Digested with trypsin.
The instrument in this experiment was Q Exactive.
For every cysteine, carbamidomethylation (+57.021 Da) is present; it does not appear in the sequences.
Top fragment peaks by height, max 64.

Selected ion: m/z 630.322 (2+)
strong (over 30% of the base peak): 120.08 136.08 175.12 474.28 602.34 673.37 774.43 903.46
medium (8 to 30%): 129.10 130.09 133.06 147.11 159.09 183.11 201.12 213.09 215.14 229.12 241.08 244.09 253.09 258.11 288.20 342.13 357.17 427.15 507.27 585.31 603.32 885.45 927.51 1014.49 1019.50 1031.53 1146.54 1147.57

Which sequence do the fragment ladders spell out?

The neutral mass calculated from the precursor m/z 630.322 and charge 2+ is 1258.629 Da.

y series from the C-terminal end, starting value H2O + H+ (19.018):
y1 175.12: +156.10 = R
y2 288.20: +113.08 = L/I
y3 474.28: +186.08 = W
y4 602.34: +128.06 = Q
y5 673.37: +71.03 = A
y6 774.43: +101.06 = T
y7 903.46: +129.03 = E
y8 1031.53: +128.07 = Q
Gap from the last y ion to MH+: 228.11 = a gap consistent with D + L/I, or E + V, or M + P

b series from the N-terminal end, starting value H+ (1.007):
b2 229.12: +228.11 = a gap consistent with D + L/I, or E + V, or M + P
b3 357.17: +128.05 = Q

Partial sequence: [228.11 Da]QETAQWLR. L is written for L/I.

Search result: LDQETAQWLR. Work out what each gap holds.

LD weighs 228.111, for the gap of 228.11.
Peptide mass: 1258.631 Da (calculated).

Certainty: near certain
Assigned peaks: y1 at 175.12 | y2 at 288.20 | y3 at 474.28 | y4 at 602.34 | y5 at 673.37 | y6 at 774.43 | y7 at 903.46 | y8 at 1031.53 | y9 at 1146.54 | b2 at 229.12 | b3 at 357.17 | y4-NH3 at 585.31 | y7-H2O at 885.45 | y8-NH3 at 1014.49 | y8-H2O++ at 507.27 | a2 at 201.12 | internal-DQ at 244.09 | internal-QE at 258.11 | immonium W at 159.09